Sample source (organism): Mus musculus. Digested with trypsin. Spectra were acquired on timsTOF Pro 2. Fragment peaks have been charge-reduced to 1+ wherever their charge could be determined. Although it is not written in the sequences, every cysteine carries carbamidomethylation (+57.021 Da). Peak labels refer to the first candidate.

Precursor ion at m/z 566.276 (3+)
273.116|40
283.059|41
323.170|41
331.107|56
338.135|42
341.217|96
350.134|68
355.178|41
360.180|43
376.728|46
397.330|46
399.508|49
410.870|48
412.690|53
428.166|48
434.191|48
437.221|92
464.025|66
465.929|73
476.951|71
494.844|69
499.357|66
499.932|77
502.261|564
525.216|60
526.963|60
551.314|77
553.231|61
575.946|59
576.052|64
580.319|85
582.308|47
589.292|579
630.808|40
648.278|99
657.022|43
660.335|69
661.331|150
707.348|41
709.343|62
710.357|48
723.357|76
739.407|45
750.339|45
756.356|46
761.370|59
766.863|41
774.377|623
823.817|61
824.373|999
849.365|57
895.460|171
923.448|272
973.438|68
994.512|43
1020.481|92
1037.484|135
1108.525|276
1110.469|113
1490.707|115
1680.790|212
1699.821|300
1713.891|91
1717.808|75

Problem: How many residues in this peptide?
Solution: Peptide length = 15 residues.

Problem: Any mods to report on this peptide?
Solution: None.

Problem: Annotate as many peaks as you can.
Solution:
- y(4), 502.261
- y(5) +S, 589.292
- y(6) +A, 660.335
- y(7) +N, 774.377
- y(8)^2 +V, 437.221
- b(5), 580.319
- b(6) +E, 709.343
- b(6)^2, 355.178
- b(7) +D, 824.373
- b(7)^2, 412.690
- b(8) +V, 923.448
- b(9) +N, 1037.484
- b(10) +A, 1108.525
- y(7)-H2O, 756.356
- b(9)-NH3, 1020.481

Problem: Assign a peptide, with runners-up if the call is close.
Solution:
- THDILEDVNASPETR (confident)